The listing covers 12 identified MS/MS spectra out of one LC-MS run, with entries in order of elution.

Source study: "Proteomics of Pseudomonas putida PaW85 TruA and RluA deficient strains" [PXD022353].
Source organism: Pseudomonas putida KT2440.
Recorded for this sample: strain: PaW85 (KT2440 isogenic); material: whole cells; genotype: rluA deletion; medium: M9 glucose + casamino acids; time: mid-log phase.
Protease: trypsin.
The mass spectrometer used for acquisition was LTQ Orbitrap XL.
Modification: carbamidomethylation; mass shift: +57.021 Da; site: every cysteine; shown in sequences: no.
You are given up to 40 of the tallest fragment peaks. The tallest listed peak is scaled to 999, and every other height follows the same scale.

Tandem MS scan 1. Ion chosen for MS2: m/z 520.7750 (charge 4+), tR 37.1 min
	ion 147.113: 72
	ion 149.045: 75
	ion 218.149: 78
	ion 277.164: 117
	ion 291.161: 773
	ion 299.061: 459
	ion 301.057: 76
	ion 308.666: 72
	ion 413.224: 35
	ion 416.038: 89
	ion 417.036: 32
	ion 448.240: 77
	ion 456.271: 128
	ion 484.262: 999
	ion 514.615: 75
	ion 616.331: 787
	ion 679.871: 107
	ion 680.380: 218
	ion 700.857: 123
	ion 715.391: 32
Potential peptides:
1. QRGAAPVAEKAEQQPATEAK [fairly high, 90%]
Molecular formula: C87H146N28O31
Bonds covered: 8 of 19
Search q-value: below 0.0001
Taxon: Pseudomonas putida
Assignments: 147.113 (y1+) | 218.149 (y2+) | 291.161 (b6++) | 308.666 (y6++) | 413.224 (b4+) | 448.240 (y4+) | 484.262 (b5+) | 616.331 (y6+) | 680.380 (b7+) | 700.857 (y13++)

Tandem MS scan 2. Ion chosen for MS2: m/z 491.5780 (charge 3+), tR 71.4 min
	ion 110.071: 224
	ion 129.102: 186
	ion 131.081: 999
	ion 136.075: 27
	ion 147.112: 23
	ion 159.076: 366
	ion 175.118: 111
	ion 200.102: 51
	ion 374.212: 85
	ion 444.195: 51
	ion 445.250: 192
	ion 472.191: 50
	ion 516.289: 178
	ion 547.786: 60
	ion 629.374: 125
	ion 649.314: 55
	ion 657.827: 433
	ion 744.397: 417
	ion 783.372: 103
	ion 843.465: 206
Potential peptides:
1. SAGYNHVDLAAAQR [high, 99%]
Molecular formula: C62H97N21O21
Bonds covered: 9 of 13
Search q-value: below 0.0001
Taxon: Pseudomonas putida
Assignments: 110.071 (Imm-H) | 131.081 (a2+) | 136.075 (Imm-Y) | 159.076 (b2+) | 175.118 (y1+) | 200.102 (int AQ) | 374.212 (y3+) | 445.250 (y4+) | 472.191 (int GYNH) | 516.289 (y5+) | 547.786 (y10++) | 629.374 (y6+) | 649.314 (y12-NH3++) | 657.827 (y12++) | 744.397 (y7+) | 843.465 (y8+)

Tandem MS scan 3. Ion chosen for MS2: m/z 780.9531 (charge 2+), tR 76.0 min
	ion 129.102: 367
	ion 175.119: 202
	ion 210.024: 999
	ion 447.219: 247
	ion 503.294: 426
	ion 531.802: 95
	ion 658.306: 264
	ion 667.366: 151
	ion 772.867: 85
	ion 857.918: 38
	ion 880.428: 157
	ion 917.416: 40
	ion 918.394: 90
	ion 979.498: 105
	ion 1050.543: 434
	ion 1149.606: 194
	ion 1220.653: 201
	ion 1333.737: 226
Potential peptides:
1. KVLAVAVYNHYKR [high, 99%]
Molecular formula: C73H117N21O17
Bonds covered: 7 of 12
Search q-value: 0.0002
Taxon: Pseudomonas putida
Assignments: 175.119 (y1+) | 667.366 (y11++) | 880.428 (y6+) | 979.498 (y7+) | 1050.543 (y8+) | 1149.606 (y9+) | 1220.653 (y10+) | 1333.737 (y11+)

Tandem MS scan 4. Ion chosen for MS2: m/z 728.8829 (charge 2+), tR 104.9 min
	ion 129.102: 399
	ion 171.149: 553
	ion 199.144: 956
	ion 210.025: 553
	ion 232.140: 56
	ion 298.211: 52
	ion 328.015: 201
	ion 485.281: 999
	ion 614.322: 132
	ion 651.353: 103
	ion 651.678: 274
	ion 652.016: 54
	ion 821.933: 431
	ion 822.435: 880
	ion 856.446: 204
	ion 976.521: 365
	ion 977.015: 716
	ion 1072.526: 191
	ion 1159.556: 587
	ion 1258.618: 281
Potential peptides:
1. VVVSSEELEPGVGR [high, 99%]
Molecular formula: C62H105N17O23
Bonds covered: 7 of 13
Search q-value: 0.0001
Taxon: Pseudomonas putida
Assignments: 171.149 (a2+) | 199.144 (b2+) | 232.140 (y2+) | 298.211 (b3+) | 485.281 (y5+) | 614.322 (y6+) | 856.446 (y8+) | 1072.526 (y10+) | 1159.556 (y11+) | 1258.618 (y12+)

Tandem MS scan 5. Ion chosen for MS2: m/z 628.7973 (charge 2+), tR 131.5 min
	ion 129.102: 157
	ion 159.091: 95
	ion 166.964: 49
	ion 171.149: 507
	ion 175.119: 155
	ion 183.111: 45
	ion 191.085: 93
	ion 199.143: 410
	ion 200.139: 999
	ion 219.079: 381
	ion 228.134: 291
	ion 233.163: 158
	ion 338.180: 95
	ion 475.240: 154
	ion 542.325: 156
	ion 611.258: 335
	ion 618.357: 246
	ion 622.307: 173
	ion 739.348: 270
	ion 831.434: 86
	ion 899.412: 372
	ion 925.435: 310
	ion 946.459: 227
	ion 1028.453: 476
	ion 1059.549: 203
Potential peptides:
1. SMIWKFECR [fairly high, 95%]
Molecular formula: C56H85N15O14S2
Bonds covered: 5 of 8
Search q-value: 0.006
Taxon: Pseudomonas putida
Assignments: 159.091 (Imm-W) | 175.119 (y1+) | 191.085 (a2+) | 219.079 (b2+) | 611.258 (y4+) | 739.348 (y5+) | 925.435 (y6+)
Likely co-fragmented peptide: NLENYFHYR, charge 2, m/z 628.30; its peaks: 228.134 (b2+) | 338.180 (y2+) | 475.240 (y3+) | 622.307 (y4+) | 899.412 (y6+) | 1028.453 (y7+)

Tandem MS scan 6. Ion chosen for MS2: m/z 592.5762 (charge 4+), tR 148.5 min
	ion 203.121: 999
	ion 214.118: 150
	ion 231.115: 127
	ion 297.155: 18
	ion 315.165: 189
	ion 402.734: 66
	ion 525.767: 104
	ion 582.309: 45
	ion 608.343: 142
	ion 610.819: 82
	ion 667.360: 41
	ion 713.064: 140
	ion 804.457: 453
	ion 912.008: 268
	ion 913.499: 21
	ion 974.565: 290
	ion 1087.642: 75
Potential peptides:
1. MVGGVTPGKGGTTHLGLPVFNTVK [fairly high, 90%]
Molecular formula: C106H175N29O30S
Bonds covered: 6 of 23
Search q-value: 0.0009
Taxon: Pseudomonas putida
Assignments: 203.121 (a2+) | 214.118 (int VGG) | 231.115 (b2+) | 297.155 (int NTV-H2O) | 315.165 (int NTV) | 402.734 (y7++) | 608.343 (y5+) | 713.064 (y22+++) | 804.457 (y7+) | 912.008 (y18++) | 974.565 (y9+) | 1087.642 (y10+)

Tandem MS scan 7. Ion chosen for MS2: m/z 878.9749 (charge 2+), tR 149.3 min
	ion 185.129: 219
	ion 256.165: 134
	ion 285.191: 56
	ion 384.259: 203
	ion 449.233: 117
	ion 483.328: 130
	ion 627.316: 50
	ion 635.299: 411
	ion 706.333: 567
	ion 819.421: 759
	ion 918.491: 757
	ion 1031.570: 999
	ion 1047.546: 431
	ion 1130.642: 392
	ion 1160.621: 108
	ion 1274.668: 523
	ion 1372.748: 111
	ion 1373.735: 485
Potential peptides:
1. ALAENQVLVIAGETGSGK [high, 99%]
Molecular formula: C75H129N21O27
Bonds covered: 10 of 17
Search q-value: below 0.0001
Taxon: Pseudomonas putida
Assignments: 185.129 (b2+) | 256.165 (b3+) | 449.233 (y5+) | 627.316 (b6+) | 635.299 (y7+) | 706.333 (y8+) | 819.421 (y9+) | 918.491 (y10+) | 1031.570 (y11+) | 1130.642 (y12+) | 1372.748 (y14+)
Likely co-fragmented peptide: KGVVVNIESTVQSIQR, charge 2, m/z 879.00; its peaks: 285.191 (b3+) | 384.259 (b4+) | 483.328 (b5+) | 1047.546 (y9+) | 1160.621 (y10+) | 1274.668 (y11+) | 1373.735 (y12+)

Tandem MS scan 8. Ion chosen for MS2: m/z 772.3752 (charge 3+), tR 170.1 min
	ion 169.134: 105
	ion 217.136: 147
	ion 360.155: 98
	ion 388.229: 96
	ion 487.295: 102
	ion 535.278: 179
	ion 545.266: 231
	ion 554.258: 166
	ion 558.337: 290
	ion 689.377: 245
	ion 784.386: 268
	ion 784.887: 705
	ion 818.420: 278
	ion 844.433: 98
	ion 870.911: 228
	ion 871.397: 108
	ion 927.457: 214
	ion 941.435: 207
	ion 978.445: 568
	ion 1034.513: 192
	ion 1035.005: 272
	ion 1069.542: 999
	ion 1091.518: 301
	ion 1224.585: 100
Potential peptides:
1. LPERSNDEPSVLCEMAVAAAR [fairly high, 90%]
Molecular formula: C95H159N29O34S2
Bonds covered: 8 of 20
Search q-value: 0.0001
Taxon: Pseudomonas putida
Assignments: 388.229 (y4+) | 487.295 (y5+) | 554.258 (b10-H2O++) | 558.337 (y6+) | 689.377 (y7+) | 818.420 (y8+) | 941.435 (b8+) | 978.445 (y9+) | 1091.518 (y10+) | 1224.585 (b11+)

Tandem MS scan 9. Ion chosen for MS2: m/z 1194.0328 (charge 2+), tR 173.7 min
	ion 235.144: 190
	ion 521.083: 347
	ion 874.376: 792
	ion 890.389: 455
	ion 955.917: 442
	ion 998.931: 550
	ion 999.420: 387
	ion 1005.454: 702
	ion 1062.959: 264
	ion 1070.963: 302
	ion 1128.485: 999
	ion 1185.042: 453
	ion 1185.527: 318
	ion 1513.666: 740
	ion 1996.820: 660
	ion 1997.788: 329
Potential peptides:
1. YVKPSPSDHGGMAWHEMVMDL [fairly high, 90%]
Molecular formula: C105H155N27O31S3
Bonds covered: 8 of 20
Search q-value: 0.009
Taxon: Pseudomonas putida
Assignments: 235.144 (a2+) | 874.376 (y7+) | 890.389 (b16++) | 955.917 (b17++) | 998.931 (y18++) | 1005.454 (b18++) | 1062.959 (y19++) | 1070.963 (b19++) | 1128.485 (b20++) | 1185.042 (prec-H2O++) | 1185.527 (prec-NH3++) | 1513.666 (b14+) | 1996.820 (y18+)

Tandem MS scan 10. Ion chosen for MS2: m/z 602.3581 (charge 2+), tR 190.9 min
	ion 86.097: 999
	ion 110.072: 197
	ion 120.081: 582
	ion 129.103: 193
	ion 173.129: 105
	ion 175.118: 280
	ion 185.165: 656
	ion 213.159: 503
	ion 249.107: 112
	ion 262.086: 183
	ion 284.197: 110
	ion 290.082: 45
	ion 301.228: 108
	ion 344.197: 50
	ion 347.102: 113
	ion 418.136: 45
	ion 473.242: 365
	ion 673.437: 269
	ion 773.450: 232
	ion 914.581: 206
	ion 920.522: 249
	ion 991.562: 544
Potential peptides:
1. VLAFSGLVEIR [fairly high, 90%]
Molecular formula: C56H94N14O15
Bonds covered: 4 of 10
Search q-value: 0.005
Taxon: Pseudomonas putida
Assignments: 86.097 (Imm-L/I) | 120.081 (Imm-F) | 175.118 (y1+) | 185.165 (a2+) | 213.159 (b2+) | 284.197 (b3+) | 773.450 (y7+) | 920.522 (y8+) | 991.562 (y9+)

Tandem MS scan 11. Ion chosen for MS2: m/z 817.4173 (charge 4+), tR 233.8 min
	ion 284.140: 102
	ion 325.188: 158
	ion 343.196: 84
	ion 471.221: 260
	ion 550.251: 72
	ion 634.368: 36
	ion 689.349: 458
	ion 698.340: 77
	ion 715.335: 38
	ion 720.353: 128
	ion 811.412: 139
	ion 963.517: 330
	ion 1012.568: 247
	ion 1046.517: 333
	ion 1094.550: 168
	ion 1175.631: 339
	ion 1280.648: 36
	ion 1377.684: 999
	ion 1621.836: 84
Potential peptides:
1. LTQIGLKEEYPGTTNPFPWMSEIMDLKK [fairly high, 90%]
Molecular formula: C149H232N34O44S2
Bonds covered: 9 of 27
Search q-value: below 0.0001
Taxon: Pseudomonas putida
Assignments: 284.140 (int PW) | 325.188 (b3-H2O+) | 343.196 (b3+) | 471.221 (int PGTTN) | 550.251 (int KEEY) | 634.368 (y5+) | 689.349 (y11++) | 811.412 (y13++) | 963.517 (y8+) | 1012.568 (b9+) | 1046.517 (y18++) | 1094.550 (y9+) | 1175.631 (b10+) | 1280.648 (y10+) | 1377.684 (y11+) | 1621.836 (y13+)

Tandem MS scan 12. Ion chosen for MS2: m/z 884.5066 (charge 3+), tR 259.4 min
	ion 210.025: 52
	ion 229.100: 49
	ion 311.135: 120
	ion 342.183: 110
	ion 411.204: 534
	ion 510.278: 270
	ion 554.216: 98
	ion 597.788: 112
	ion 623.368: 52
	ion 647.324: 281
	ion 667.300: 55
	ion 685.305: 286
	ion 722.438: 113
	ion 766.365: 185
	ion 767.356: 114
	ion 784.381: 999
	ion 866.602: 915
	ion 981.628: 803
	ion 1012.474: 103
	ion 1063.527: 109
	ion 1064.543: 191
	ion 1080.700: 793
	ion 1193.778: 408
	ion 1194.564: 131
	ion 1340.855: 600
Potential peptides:
1. EAQEGGLVPMISVFLVDPLLALVLK [fairly high, 90%]
Molecular formula: C124H207N27O34S
Bonds covered: 8 of 24
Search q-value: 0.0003
Taxon: Pseudomonas putida
Assignments: 229.100 (int PM) | 311.135 (b3-H2O+) | 342.183 (int PMI) | 554.216 (b6-H2O+) | 667.300 (b7-H2O+) | 685.305 (b7+) | 766.365 (b8-H2O+) | 767.356 (b8-NH3+) | 784.381 (b8+) | 866.602 (y8+) | 981.628 (y9+) | 1012.474 (b10+) | 1080.700 (y10+) | 1193.778 (y11+) | 1194.564 (b12-H2O+) | 1340.855 (y12+)